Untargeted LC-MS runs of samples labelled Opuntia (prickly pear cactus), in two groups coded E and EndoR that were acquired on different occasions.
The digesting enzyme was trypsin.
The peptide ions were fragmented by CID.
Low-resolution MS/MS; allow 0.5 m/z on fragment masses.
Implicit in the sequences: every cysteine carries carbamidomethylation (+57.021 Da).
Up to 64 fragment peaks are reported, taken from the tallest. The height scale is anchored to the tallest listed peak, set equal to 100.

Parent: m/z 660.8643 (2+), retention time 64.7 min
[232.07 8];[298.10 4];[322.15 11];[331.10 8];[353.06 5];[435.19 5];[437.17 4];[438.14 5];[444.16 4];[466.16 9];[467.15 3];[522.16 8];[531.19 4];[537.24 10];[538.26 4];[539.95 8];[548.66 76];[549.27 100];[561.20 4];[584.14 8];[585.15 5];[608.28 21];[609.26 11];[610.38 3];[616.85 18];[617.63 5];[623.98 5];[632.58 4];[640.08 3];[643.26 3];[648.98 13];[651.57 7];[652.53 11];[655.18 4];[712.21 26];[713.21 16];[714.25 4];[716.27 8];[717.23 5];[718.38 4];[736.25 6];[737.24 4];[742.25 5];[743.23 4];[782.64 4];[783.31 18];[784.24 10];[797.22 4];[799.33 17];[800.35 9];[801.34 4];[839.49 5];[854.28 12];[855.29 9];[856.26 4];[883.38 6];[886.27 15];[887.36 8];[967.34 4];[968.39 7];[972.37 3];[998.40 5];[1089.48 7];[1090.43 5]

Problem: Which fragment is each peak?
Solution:
- y2 +GR, 232.07
- y3 +V, 331.10
- y4 +I, 444.16
- y5 +S, 531.19
- y7 +PN, 742.25
- y8 +G, 799.33
- y9 +S, 886.27
- y11^2 +PL, 549.27
- b3 +[-17.0265]-QIP, 322.15
- b4 +L, 435.19
- b5 +S, 522.16
- b11, 1089.48
- b6-H2O, 561.20
- b10-H2O, 972.37
- precursor-NH3^2, 652.53
- y8 iso1, 800.35
- y9 iso1, 887.36
- b11 iso1, 1090.43

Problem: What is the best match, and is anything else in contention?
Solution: [-17.0265]-QIPLSGPNSIVGR (99%)

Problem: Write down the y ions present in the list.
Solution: y2, y3, y4, y5, y7, y8, y9 and y11.

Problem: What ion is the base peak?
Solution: The identity of the m/z 549.27 peak is y11^2: the last 11 residues (PLSGPNSIVGR), charge 2+.